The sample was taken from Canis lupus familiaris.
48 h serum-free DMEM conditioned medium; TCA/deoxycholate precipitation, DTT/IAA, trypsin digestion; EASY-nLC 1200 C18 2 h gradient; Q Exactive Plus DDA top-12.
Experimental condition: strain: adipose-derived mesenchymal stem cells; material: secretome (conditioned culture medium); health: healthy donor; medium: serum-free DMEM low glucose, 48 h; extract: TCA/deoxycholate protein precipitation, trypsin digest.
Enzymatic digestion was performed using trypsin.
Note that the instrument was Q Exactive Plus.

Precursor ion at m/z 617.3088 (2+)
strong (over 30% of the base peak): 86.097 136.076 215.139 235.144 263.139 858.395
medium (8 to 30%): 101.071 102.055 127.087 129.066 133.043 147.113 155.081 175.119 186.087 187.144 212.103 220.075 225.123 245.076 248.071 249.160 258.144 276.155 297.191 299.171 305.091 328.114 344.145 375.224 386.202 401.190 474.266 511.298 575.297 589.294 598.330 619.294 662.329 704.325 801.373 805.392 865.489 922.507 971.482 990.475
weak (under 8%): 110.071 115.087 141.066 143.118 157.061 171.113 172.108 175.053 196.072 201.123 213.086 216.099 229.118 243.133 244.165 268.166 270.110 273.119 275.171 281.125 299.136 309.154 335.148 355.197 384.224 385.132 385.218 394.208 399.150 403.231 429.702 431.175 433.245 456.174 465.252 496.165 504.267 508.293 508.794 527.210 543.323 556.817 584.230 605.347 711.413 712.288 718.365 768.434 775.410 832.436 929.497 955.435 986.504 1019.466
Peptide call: VYIGPDDAQQK
Confidence in the match: near certain
Lower-ranked matches: none
Chemical formula: C54H84N14O19 | Monoisotopic mass: 1232.6037 Da | Error: -0.5 ppm | Matched intensity: 48% | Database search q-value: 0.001 | Protein: Pirin (PIR, A0A8C0YXE9) | Organism: Canis lupus
Peak identities: L/I immonium 86.10; Q immonium 101.07; int(GP-CO) 127.09; Y immonium 136.08; int(IG-CO) 143.12; y1 147.11; int(GP) 155.08; int(IG) 171.11; int(PD) 213.09; a2 235.14; y2-NH3 258.14; b2 263.14; int(IGP) 268.17; int(GPD) 270.11; y2 275.17; int(PDD) 328.11; int(GPDD) 385.13; y3-H2O 385.22; y3-NH3 386.20; int(PDDA) 399.15; y7++ 401.19; y3 403.23; y8++ 429.70; b4 433.25; y4 474.27; int(PDDAQ) 527.21; y5 589.29; y6 704.33; y7 801.37; y8 858.40; y9 971.48